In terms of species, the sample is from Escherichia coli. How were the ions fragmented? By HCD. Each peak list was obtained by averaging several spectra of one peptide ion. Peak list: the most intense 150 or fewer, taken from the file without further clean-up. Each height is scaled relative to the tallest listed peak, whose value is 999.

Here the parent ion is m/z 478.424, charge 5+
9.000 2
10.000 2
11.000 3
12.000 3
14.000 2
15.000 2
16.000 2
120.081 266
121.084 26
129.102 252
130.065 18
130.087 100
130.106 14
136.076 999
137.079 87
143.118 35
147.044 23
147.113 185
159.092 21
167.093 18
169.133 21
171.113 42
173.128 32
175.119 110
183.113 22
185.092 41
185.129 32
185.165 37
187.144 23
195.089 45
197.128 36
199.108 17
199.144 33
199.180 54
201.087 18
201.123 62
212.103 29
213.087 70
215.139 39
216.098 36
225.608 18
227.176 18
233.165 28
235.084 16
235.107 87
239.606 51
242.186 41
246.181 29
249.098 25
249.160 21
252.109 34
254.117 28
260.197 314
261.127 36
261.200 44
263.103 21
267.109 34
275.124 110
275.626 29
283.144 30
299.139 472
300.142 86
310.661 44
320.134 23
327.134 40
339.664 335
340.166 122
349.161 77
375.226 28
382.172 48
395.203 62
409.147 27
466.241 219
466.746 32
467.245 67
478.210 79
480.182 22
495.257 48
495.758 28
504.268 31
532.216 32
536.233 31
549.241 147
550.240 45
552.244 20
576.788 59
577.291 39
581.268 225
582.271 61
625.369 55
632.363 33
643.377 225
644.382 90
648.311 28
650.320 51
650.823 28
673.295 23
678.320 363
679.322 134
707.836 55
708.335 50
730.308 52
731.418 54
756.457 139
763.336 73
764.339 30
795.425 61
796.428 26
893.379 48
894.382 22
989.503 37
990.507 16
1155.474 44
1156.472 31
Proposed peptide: YYPNHEAVDFYGHYKEDIK
Certainty: 99%
Modified residues: none | Molecular formula: C112H150N26O33 | Calculated mass: 2387.0859 Da | Cleavages seen: 11 of 18 | Species: Escherichia coli | Residues the ladder does not order: P3-V8, G12-H13
Identified fragments: imm Y 136.076, a2 299.139, y2 260.197, imm F 120.081, y1-H2O 129.102, y1 147.113, internal-PNHEA 549.241, y1-NH3 130.087, internal-DF-CO 235.107, imm Y iso1 137.079, a2 iso1 300.142, internal-PNHE 478.210, internal-PNH 349.161, y6 795.425, y9(2+) 576.788, y11(2+) 707.836, y10(2+) 650.320, y11(2+) iso1 708.335, y8(2+) 495.257, internal-GH 195.089, internal-PNHEA iso1 550.240, y2 iso1 261.200, internal-AV 171.113, y2-H2O 242.186, b2 327.134, y9(2+) iso1 577.291, y8 989.503, internal-YP 261.127, internal-AV-CO 143.118, internal-NH 252.109, internal-HE 267.109, y5 632.363, b9-H2O(2+) 536.233, y4 504.268, internal-PN 212.103, internal-PNHEAV 648.311, y3 375.226, y8(2+) iso1 495.758, y10(2+) iso1 650.823, y6 iso1 796.428, imm F iso1 121.084, internal-HE-H2O 249.098, internal-DF 263.103, internal-GH-CO 167.093, internal-EA 201.087, y8 iso1 990.507, y1-H2O iso1 130.106